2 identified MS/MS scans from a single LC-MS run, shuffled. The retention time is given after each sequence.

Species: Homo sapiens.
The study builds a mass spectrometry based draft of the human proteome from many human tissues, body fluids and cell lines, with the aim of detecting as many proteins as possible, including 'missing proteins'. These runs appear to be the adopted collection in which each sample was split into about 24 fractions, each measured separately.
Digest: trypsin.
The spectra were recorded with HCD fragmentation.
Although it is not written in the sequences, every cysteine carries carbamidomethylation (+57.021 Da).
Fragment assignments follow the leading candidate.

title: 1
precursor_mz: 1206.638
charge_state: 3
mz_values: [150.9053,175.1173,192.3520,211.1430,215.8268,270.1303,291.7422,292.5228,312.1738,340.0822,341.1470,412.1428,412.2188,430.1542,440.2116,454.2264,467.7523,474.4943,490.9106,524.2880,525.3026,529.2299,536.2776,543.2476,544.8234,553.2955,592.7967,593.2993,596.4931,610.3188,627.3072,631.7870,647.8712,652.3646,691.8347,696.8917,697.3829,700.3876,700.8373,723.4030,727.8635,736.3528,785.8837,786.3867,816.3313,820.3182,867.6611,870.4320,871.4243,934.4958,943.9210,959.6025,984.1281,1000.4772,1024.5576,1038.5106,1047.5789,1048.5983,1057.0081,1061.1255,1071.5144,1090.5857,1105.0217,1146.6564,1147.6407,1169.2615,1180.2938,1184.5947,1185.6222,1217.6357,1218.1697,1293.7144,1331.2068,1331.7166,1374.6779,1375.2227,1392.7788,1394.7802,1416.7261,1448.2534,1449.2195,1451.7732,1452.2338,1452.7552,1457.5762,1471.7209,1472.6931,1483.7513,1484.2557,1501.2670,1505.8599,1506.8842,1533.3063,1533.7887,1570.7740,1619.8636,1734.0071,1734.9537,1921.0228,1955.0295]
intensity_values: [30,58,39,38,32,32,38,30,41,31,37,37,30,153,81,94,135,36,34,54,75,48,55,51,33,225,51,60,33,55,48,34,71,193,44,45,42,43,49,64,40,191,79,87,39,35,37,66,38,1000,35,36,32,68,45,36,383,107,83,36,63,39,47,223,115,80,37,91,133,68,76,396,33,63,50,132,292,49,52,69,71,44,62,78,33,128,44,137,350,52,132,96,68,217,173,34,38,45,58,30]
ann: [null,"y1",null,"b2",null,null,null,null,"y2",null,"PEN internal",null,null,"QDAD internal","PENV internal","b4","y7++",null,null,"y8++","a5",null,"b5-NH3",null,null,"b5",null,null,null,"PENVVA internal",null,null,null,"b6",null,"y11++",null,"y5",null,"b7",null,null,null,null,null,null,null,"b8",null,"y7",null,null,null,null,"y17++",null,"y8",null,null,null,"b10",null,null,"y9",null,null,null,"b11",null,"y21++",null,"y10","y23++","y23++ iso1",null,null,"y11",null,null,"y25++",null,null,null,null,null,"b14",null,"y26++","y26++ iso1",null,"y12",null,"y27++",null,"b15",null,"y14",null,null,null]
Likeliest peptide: LPENVVAM(ox)SNLSEAVQDADLLVFVIPHQFIHR (confidence 95%)
Recorded at 97.0 min

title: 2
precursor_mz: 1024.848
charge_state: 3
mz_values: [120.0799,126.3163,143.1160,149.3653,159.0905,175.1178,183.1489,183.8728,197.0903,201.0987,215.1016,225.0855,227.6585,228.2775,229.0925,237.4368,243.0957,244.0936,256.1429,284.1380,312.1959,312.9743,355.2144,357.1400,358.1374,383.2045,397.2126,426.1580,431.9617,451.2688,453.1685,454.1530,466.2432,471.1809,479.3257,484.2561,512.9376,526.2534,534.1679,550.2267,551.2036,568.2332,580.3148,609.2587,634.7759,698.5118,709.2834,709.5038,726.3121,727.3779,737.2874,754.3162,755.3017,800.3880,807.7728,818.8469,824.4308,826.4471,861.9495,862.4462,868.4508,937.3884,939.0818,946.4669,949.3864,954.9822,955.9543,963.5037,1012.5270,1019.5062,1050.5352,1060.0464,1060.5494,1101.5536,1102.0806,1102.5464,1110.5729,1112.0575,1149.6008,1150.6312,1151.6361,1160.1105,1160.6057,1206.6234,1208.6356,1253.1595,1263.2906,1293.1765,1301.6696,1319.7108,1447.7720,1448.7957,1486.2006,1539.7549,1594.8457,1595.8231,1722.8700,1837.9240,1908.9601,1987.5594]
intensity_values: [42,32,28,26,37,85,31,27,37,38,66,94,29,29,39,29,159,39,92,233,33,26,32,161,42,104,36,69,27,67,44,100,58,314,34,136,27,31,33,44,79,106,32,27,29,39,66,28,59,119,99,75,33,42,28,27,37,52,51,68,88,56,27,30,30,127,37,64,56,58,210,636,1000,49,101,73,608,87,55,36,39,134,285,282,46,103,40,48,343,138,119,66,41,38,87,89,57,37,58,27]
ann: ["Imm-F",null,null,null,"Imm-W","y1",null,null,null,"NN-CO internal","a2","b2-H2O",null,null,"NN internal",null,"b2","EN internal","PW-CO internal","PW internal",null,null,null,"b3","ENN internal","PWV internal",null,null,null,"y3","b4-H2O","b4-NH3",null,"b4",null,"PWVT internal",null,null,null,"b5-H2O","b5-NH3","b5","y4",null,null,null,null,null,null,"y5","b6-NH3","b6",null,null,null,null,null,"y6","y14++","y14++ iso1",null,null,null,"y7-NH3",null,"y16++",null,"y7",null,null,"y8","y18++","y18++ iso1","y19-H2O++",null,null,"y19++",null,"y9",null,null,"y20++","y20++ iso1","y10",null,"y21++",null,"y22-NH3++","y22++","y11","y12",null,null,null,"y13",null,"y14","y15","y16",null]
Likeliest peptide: (ac)-AENNPWVTPIADQFQLGVSHVFEYIR (confidence 99%)
Recorded at 98.3 min